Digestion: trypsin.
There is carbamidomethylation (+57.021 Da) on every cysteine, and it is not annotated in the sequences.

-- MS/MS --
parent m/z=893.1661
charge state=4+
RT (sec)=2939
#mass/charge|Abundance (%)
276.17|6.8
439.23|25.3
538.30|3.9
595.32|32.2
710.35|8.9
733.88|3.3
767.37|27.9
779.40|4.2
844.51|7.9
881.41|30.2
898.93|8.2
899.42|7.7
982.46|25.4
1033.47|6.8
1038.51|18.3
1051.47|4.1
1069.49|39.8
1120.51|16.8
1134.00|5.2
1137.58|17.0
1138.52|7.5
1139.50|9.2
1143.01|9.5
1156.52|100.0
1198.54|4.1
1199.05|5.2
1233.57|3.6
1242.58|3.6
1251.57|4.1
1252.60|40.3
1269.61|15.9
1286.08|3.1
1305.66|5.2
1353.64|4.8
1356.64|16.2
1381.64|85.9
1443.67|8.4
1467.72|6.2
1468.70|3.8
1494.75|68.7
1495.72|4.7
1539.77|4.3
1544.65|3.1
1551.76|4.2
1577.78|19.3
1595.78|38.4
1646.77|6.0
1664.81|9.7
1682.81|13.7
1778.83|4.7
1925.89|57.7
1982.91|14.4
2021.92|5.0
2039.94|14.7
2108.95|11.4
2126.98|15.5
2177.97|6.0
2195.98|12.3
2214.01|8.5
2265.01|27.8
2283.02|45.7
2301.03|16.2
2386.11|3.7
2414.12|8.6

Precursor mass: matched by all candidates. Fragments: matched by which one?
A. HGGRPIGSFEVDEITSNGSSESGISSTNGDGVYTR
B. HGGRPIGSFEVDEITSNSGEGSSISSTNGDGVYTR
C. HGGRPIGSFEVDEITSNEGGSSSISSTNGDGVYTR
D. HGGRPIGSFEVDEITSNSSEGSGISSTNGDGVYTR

Option C. The matched b and y ions number 21 for A, 25 for B, 28 for C and 21 for D.

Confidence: very high, 99%
Fragment matches: 1156.52: y11+, 1381.64: b13+, 1494.75: b14+, 1925.89: b18+, 2283.02: b23-H2O+, 1252.60: b12+, 1069.49: y10+, 1595.78: b15+, 595.32: y5+, 881.41: y8+, 767.37: y7+, 982.46: y9+, 439.23: y3+, 1577.78: b15-H2O+, 1038.51: b10+, 1137.58: b11+, 2301.03: b23+, 1356.64: y13+, 1269.61: y12+, 2126.98: b21+, 2039.94: b20+, 1982.91: b19+, 1682.81: b16+, 2195.98: b22-H2O+, 2108.95: b21-H2O+, 1664.81: b16-H2O+, 1139.50: y11-NH3+, 710.35: y6+, 2414.12: b24+, 2214.01: b22+, 1443.67: y14+, 898.93: b17++, 1138.52: y11-H2O+, 276.17: y2+, 1199.05: b24-NH3++, 2021.92: b20-H2O+, 1778.83: b17-H2O+, 1051.47: y10-H2O+, 538.30: y4+, 2386.11: a24+, 1286.08: b26-NH3++